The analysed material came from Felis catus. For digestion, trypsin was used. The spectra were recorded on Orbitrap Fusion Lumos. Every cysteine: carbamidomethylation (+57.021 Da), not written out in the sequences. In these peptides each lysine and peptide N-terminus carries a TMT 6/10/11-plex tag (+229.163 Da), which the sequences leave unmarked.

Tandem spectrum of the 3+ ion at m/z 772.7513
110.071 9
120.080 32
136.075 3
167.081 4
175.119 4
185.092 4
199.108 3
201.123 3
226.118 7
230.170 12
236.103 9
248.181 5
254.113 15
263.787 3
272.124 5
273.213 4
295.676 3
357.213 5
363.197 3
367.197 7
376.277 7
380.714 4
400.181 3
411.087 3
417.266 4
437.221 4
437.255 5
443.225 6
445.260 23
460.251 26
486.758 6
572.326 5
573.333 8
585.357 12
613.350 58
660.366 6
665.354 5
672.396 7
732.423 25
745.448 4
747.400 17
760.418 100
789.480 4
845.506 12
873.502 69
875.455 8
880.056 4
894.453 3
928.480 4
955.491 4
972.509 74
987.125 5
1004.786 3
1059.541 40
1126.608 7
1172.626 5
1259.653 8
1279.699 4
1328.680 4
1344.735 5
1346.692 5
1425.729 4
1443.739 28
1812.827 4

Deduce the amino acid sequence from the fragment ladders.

A neutral mass of 2315.232 Da follows from the precursor at m/z 772.7513 with charge 3+.

Beginning at water plus a proton (19.018), read the y ions from the C-terminus:
y1 175.119: +156.101 = R
y3 363.197: +188.078 = a gap, perhaps G + M, or S + T
y4 460.251: +97.054 = P
y5 573.333: +113.082 = L/I
y6 660.366: +87.033 = S
y7 747.400: +87.034 = S
y8 875.455: +128.055 = Q
y9 972.509: +97.054 = P
y10 1059.541: +87.032 = S
y11 1172.626: +113.085 = L/I
y12 1259.653: +87.027 = S
y13 1346.692: +87.039 = S
y14 1443.739: +97.047 = P
Gap between the last y ion and the whole peptide (MH+): 872.50 = residues not identified by this step

b series, read from the N-terminus, beginning at a proton (1.007):
b? 445.260: +444.253 = a gap, perhaps N + T, or Q + S, after taking off the terminal +229.16
b? 613.350: +168.090 = a gap, perhaps A + P
b? 760.418: +147.068 = F
b? 873.502: +113.084 = L/I
b? 1344.735: +471.233 = residues not identified by this step

So far the sequence reads [444.253][168.090]FLPSSLSPQSSLP[188.078]R, with masses in place of the unread parts. L stands for leucine or isoleucine, which have the same mass.

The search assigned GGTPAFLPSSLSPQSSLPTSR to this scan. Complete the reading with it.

444.253 Da is (tmt)-GGT, whose residues add up to 444.254.
168.090 Da is PA, whose residues add up to 168.090.
188.078 Da is TS, whose residues add up to 188.080.
Whole peptide: calculated 2315.232 Da, measured 2315.232.

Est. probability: 0.99
Fragment assignments:
120.080 immonium F
167.081 internal-PS-H2O
175.119 y1
185.092 internal-PS
199.108 internal-TP
201.123 internal-SL
226.118 internal-PQ
230.170 tag ion
254.113 internal-PSS-H2O
272.124 internal-PSS
363.197 y3
400.181 internal-SPQS
417.266 a3
443.225 y4-NH3
445.260 b3
460.251 y4
486.758 y9++
573.333 y5
585.357 a5
613.350 b5
660.366 y6
732.423 a6
747.400 y7
760.418 b6
845.506 a7
873.502 b7
875.455 y8
955.491 y9-NH3
972.509 y9
1059.541 y10
1126.608 b10-H2O
1172.626 y11
1259.653 y12
1328.680 y13-H2O
1344.735 b12
1346.692 y13
1425.729 y14-H2O
1443.739 y14